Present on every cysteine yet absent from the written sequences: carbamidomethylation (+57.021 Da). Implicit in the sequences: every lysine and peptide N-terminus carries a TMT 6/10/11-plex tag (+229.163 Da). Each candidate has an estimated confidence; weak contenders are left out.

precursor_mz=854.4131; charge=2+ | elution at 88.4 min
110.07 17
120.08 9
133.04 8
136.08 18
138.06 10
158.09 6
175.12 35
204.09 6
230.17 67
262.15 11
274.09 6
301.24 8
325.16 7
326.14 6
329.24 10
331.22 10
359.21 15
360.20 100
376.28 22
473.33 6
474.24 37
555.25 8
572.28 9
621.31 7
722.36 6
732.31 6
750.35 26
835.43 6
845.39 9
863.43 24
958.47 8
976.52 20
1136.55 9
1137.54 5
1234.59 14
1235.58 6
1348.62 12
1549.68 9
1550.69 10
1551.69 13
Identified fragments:
- y1+, 175.12
- y3+, 360.20
- y5+, 572.28
- y6+, 732.31
- y7+, 845.39
- y8+, 958.47
- y10+, 1234.59
- b1+, 359.21
- b2+, 474.24
- b3+, 621.31
- b4+, 750.35
- b5+, 863.43
- b6+, 976.52
- b7+, 1136.55
- b9+, 1348.62
- y1-NH3+, 158.09
- y5-NH3+, 555.25
- a1+, 331.22
- a4+, 722.36
- imm F, 120.08
- imm C(cam), 133.04
- whole tag, 230.17
Putative peptide: EDFELLCPDGQR
Confidence: very high
Formula: C70[13C]4H115N18[15N]O25S | Precursor mass error: -1.2 ppm | Cleavages seen: 9 of 11 | Precursor neutral mass: 1706.812 Da | Order taken from the database: P8-D9, G10-Q11

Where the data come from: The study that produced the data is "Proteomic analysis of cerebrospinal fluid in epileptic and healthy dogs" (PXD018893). Species: Canis lupus familiaris. CSF proteins (35 µg) reduced, alkylated, acetone-precipitated, trypsin-digested, TMT sixplex labelled with pooled internal standard; nanoLC on 50 cm PepMap C18, 120 min gradient, Q Exactive Plus positive mode DDA Top8 with HCD. Conditions of this sample: material: cerebrospinal fluid. Peptides were produced with trypsin as the protease. The instrument used was Q Exactive Plus.